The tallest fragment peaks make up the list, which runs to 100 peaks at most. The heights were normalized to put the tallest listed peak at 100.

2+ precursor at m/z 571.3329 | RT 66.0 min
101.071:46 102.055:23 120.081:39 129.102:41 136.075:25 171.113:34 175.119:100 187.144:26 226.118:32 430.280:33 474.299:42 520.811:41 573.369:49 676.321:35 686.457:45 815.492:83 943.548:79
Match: TPQELVSLVR, probability 0.99
PTMs: none
Molecular formula: C50H88N14O16
Explained intensity: 74%
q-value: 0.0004
Stretches of unproven order: S7-V9
Ion assignments:
175.12: y1
474.30: y4
573.37: y5
686.46: y6
815.49: y7
943.55: y8
520.81: y9^2+
171.11: a2
226.12: internal PQ
101.07: imm(Q)
102.06: imm(E)

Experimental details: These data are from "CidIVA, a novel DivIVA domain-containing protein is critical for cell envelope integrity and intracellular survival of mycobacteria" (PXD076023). Recorded for this sample: organism: Mycobacterium smegmatis; material: cell lysate immunoprecipitate; treatment: anti-FLAG pull-down; time: 12 h growth. Proteolysis was carried out with trypsin. For these measurements the instrument was orbitrap and fragmentation was done by HCD.